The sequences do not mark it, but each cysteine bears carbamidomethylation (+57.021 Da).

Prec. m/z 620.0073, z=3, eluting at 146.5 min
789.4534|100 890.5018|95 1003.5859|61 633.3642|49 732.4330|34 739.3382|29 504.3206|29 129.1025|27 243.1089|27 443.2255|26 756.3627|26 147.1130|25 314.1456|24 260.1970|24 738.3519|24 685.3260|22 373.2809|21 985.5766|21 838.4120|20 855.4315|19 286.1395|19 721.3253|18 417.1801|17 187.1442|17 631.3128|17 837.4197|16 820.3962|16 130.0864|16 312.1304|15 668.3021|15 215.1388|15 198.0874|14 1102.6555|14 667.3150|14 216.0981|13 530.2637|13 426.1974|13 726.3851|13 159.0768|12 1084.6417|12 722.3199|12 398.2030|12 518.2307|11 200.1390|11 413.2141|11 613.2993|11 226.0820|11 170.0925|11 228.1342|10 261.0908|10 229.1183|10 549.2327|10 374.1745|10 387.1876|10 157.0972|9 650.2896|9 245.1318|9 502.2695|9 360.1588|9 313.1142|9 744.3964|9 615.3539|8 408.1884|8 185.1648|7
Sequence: GGTNINQAVLTGVEMLLK 0.99
Mass error: -1.6 ppm
Explained intensity: 84%
Bonds covered: 13 of 17
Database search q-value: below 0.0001
Fragment matches:
129.10 y1-H2O
130.09 y1-NH3
147.11 y1
157.10 internal GV
159.08 internal GT
187.14 y3 2+
198.09 b3-H2O
200.14 internal NI-CO
215.14 internal LT
216.10 b3
228.13 internal NI
229.12 internal VE
243.11 internal NQ
245.13 internal ML
260.20 y2
261.09 internal EM
286.14 internal GVE
312.13 b4-H2O
313.11 b4-NH3
314.15 internal NQA
360.16 internal VEM
373.28 y3
374.17 internal EML
387.19 internal TGVE
413.21 internal NQAV
417.18 internal GVEM
426.20 b5-NH3
443.23 b5
504.32 y4
615.35 y5-H2O
633.36 y5
667.32 b7-H2O
668.30 b7-NH3
685.33 b7
732.43 y6
738.35 b8-H2O
739.34 b8-NH3
756.36 b8
789.45 y7
837.42 b9-H2O
838.41 b9-NH3
855.43 b9
890.50 y8
985.58 y9-H2O
1003.59 y9
1084.64 y10-H2O
1102.66 y10

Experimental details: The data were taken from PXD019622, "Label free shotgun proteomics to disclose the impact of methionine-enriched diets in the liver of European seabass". Organism of origin: Dicentrarchus labrax. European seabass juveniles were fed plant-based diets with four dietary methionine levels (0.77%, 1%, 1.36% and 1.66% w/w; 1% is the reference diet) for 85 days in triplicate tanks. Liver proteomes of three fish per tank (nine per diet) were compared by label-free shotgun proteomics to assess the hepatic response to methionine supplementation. The sample: material: liver; time: 85 days of feeding. Protease for the digest: trypsin. Which instrument? Q Exactive.